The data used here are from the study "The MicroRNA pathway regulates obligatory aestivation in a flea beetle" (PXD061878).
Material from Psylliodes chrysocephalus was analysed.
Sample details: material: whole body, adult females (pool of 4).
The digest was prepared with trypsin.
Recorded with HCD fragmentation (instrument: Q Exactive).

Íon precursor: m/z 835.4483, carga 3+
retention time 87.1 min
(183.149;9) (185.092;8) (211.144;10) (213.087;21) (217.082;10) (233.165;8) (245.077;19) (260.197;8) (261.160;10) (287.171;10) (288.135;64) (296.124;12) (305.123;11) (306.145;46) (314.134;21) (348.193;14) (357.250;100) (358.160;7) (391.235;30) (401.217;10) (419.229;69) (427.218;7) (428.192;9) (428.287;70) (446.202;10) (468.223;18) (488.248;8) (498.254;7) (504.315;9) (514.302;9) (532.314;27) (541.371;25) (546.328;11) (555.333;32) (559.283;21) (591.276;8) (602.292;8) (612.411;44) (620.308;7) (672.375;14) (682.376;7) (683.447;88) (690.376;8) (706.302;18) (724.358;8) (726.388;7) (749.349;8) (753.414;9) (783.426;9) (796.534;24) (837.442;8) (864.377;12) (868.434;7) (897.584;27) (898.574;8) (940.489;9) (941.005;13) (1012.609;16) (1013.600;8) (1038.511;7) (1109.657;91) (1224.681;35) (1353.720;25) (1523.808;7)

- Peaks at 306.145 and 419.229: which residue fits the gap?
  Gap of 113.084 observed, consistent with residue mass 113.084 for leucine or isoleucine (L/I).

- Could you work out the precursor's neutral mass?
  The m/z less the proton mass (1.00728), all multiplied by 3, is 2503.323 Da.

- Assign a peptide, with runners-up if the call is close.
  ASFLISAFGSGLEDPDTIAALAPLK (99%)

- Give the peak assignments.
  {"183.149": "internal-PL-CO", "185.092": "internal-DP-CO", "211.144": "internal-PL", "213.087": "internal-DP", "217.082": "internal-DT", "233.165": "internal-FL-CO", "245.077": "internal-ED", "260.197": "y2", "261.160": "internal-FL", "288.135": "b3-H2O", "296.124": "internal-PDT-H2O", "306.145": "b3", "314.134": "internal-PDT", "348.193": "internal-SFL", "357.250": "y3", "358.160": "internal-LED", "391.235": "a4", "401.217": "b4-H2O", "419.229": "b4", "427.218": "internal-PDTI", "428.287": "y4", "498.254": "internal-PDTIA", "504.315": "a5", "514.302": "b5-H2O", "532.314": "b5", "541.371": "y5", "546.328": "y11-H2O^2", "555.333": "y11^2", "612.411": "y6", "672.375": "b7-H2O", "683.447": "y7", "690.376": "b7", "753.414": "y15-H2O^2", "796.534": "y8", "837.442": "b8", "897.584": "y9", "1012.609": "y10", "1038.511": "b11", "1109.657": "y11", "1224.681": "y12", "1353.720": "y13", "1523.808": "y15"}

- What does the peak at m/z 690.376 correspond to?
  m/z: 690.376 | Ion: b7 | Description: the first 7 residues (ASFLISA), charge 1+

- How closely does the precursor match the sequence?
  Calc. m/z 835.4476, error +0.8 ppm.

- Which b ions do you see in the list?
  b3, b4, b5, b7, b8 and b11.

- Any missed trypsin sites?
  There are none.